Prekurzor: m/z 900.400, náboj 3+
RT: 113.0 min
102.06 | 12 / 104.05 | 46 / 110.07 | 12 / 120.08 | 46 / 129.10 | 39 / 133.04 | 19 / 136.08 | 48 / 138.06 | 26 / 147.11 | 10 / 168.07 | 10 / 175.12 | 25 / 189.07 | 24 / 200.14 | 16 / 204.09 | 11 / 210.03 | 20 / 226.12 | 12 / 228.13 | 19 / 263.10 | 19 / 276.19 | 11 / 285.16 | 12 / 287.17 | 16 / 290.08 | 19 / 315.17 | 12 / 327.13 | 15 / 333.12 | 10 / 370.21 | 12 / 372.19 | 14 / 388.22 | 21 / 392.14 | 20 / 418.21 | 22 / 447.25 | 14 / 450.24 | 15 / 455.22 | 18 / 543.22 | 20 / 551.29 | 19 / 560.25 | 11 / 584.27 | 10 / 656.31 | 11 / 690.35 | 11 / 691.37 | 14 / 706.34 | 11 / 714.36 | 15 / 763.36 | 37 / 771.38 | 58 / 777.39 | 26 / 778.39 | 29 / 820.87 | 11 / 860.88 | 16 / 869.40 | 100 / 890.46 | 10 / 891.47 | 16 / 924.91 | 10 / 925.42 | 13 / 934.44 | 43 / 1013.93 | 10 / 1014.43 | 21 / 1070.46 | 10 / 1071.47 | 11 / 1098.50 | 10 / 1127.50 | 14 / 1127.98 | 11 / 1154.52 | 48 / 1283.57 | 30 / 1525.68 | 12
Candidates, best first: {"MGSGLNLC[Carbamidomethyl]EPN[Deamidated]NKEGYYGYTGAFR": "highly likely", "MGSGLNLC[Carbamidomethyl]EPNN[Deamidated]KEGYYGYTGAFR": "less likely"}
Calculated monoisotopic mass: 2698.1792 Da; Matched intensity: 67%; Cleavages seen: 17 of 23; Protein: Serotransferrin (TF, P02787); Protein's organism: Homo sapiens
Peak labels (first sequence): y1 at 175.12, y4 at 450.24, y5 at 551.29, y6 at 714.36, y7 at 771.38, y8 at 934.44, y10 at 1154.52, y11 at 1283.57, y12(2+) at 706.34, y13(2+) at 763.36, y14(2+) at 820.87, y15(2+) at 869.40, y17(2+) at 1013.93, y18(2+) at 1070.46, y19(2+) at 1127.50, b2 at 189.07, b4 at 333.12, b6 at 560.25, y15-NH3(2+) at 860.88, y16-H2O(2+) at 924.91, b6-NH3 at 543.22, b7-NH3 at 656.31, internal-LN-CO at 200.14, internal-LN at 228.13, internal-GLN at 285.16, internal-C[Carbamidomethyl]E at 290.08, internal-KEG at 315.17, internal-PN[Deamidated]N at 327.13, internal-NKE at 372.19, internal-PN[Deamidated]NK at 455.22, internal-PN[Deamidated]NKE at 584.27, imm(E) at 102.06, imm(M) at 104.05, imm(F) at 120.08, imm(C(cam)) at 133.04, imm(Y) at 136.08, y17(2+) iso1 at 1014.43

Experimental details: Origin (species): Homo sapiens. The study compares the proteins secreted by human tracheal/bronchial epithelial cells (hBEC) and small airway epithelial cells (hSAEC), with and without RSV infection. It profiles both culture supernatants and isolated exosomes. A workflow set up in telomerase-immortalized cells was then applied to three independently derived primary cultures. These are HCD spectra.